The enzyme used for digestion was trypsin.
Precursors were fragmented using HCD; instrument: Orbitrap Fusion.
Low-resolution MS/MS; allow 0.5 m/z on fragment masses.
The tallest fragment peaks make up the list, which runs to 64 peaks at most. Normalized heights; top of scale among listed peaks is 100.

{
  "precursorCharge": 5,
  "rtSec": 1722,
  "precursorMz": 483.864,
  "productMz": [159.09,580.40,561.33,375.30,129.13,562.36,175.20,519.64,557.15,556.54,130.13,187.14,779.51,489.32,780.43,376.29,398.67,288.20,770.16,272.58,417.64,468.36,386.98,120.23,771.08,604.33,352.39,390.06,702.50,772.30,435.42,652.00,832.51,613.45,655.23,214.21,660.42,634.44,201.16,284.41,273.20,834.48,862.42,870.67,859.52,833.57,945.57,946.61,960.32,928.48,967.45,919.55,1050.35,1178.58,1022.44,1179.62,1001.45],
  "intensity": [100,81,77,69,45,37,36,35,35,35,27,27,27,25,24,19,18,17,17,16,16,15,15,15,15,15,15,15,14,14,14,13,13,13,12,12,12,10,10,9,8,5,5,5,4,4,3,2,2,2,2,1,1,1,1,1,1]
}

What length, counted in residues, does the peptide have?
It contains 20 residues.

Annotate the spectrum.
175.20 = y1 | 288.20 = y2 | 375.30 = y3 | 561.33 = y4 | 660.42 = y5 | 859.52 = y7 | 435.42 = y11 3+ | 557.15 = b9 2+ | 519.64 = b13 3+ | 352.39 = b3-H2O | 580.40 = b5-H2O | 770.16 = b13-H2O 2+ | 214.21 = a2 | 159.09 = W immonium | 376.29 = y3 13C | 562.36 = y4 13C

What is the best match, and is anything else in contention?
* QIKDLEQEKGHLHQAVWSLR [99%]

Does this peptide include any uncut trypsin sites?
Count: 2. Location: after K3 and K9.

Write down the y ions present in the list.
y1, y2, y3, y4, y5, y7 and y11.